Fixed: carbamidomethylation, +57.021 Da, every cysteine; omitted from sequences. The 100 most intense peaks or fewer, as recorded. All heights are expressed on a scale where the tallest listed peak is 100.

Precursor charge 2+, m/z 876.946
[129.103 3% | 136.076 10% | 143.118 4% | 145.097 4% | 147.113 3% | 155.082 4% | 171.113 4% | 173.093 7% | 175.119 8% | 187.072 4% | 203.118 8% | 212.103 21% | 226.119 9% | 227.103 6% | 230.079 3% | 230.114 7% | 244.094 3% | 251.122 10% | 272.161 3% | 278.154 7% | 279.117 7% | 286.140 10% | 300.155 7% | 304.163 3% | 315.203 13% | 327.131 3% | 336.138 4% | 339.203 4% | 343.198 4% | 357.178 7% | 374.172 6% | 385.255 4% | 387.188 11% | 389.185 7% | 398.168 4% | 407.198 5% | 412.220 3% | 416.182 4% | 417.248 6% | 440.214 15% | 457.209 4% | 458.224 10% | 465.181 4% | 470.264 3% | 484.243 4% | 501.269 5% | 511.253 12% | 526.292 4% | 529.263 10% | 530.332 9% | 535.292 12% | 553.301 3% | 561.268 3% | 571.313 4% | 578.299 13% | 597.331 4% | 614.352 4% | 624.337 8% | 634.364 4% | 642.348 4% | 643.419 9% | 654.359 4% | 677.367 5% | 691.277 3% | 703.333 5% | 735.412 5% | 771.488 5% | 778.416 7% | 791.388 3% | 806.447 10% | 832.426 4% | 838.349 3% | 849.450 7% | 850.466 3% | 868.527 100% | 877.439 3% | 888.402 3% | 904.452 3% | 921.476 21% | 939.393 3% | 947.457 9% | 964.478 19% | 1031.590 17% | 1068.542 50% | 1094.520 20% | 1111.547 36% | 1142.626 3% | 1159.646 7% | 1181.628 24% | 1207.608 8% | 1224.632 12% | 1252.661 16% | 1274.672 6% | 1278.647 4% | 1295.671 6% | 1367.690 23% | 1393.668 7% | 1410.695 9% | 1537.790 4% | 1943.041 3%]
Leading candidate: ATGLDALFDATVK(carb)EMK
Confidence: high
Alternatives: none in contention
PTMs: carbamylation on K13
Formula: C76H125N19O26S
Calculated mass: 1751.8764 Da
Matched intensity: 42%
Cleavages seen: 14 of 15
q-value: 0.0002
Protein match: Phosphopentomutase (deoB, A0AAW6S8W1)
Protein positions: 275-290
Interpreted peaks:
y1	147.113
y2	278.154
y3	407.198
y4	578.299
y5	677.367
y6	778.416
y7	849.450
y8	964.478
y9	1111.547
y10	1224.632
y11	1295.671
y12	1410.695
b2	173.093
b3	230.114
b4	343.198
b5	458.224
b6	529.263
b7	642.348
y1-H2O	129.103
y3-H2O	389.185
y4-NH3	561.268
y7-NH3	832.426
y8-NH3	947.457
y9-NH3	1094.520
y10-NH3	1207.608
y11-NH3	1278.647
y12-NH3	1393.668
b2-H2O	155.082
b3-H2O	212.103
b5-H2O	440.214
b6-H2O	511.253
b7-H2O	624.337
a2	145.097
a4	315.203
a6	501.269
a7	614.352
int. TGL	272.161
int. GLD	286.140
int. LDA	300.155
int. GLDA	357.178
int. TGLD	387.188

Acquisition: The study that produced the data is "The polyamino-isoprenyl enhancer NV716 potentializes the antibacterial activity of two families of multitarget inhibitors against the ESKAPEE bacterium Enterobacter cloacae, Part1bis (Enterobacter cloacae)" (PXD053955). Taxonomy: Enterobacter cloacae. The sample: strain: ATCC 23355; material: cell lysate; extract: streptavidin enrichment of click-labelled proteins. Proteolytic enzyme: trypsin. Mass spectrometer: Q Exactive Plus. Where isotope peaks gave a fragment's charge, it was converted to its singly charged m/z.